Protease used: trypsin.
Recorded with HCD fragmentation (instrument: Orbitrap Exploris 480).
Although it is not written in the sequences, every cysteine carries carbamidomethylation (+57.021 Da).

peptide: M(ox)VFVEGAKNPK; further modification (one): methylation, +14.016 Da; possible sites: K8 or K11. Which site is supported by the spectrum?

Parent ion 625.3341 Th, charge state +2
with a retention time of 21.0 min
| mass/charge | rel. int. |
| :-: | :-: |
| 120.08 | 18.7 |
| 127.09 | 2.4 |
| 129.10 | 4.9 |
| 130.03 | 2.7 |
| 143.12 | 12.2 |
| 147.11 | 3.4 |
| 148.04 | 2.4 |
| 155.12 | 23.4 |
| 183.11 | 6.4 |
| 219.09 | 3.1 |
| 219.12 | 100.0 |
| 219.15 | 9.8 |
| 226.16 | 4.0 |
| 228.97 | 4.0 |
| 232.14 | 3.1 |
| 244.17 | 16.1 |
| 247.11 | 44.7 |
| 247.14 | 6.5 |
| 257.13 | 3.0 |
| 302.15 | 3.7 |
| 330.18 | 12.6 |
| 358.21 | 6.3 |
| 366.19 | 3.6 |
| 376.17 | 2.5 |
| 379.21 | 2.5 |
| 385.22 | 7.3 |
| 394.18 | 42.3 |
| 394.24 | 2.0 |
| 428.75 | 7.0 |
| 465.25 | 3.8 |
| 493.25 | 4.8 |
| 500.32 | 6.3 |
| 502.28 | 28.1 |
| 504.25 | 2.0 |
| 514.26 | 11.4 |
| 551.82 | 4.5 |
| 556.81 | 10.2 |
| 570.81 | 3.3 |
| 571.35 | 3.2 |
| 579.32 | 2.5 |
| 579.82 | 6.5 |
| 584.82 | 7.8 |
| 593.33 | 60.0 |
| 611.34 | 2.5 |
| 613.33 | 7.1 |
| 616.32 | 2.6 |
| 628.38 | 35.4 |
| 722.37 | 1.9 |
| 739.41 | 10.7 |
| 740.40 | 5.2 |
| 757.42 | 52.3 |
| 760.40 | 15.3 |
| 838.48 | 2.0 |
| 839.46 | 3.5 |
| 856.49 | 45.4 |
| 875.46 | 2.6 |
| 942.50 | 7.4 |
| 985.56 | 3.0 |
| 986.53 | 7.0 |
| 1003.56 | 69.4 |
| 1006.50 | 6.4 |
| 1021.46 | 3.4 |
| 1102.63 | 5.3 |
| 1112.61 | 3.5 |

A modification at K8 accounts for y2+ at 244.17, y3+ at 358.21 and b9+ at 1006.50, whereas one at K11 does not. K8 is the site: M(ox)VFVEGAK(me)NPK.

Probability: 90%
Peak assignments:
147.11	y1+
244.17	y2+
358.21	y3+
500.32	y4+
571.35	y5+
628.38	y6+
757.42	y7+
379.21	y7++
856.49	y8+
428.75	y8++
1003.56	y9+
502.28	y9++
1102.63	y10+
551.82	y10++
247.11	b2+
394.18	b3+
493.25	b4+
1006.50	b9+
129.10	y1-H2O+
226.16	y2-H2O+
739.41	y7-H2O+
740.40	y7-NH3+
838.48	y8-H2O+
839.46	y8-NH3+
986.53	y9-NH3+
183.11	b2-CH4SO+
330.18	b3-CH4SO+
942.50	b9-CH4SO+
219.12	a2+
366.19	a3+
465.25	a4+
593.33	p-CH4SO++
219.15	int VF-CO
247.14	int VF
385.22	int GAK(me)N
120.08	Imm-F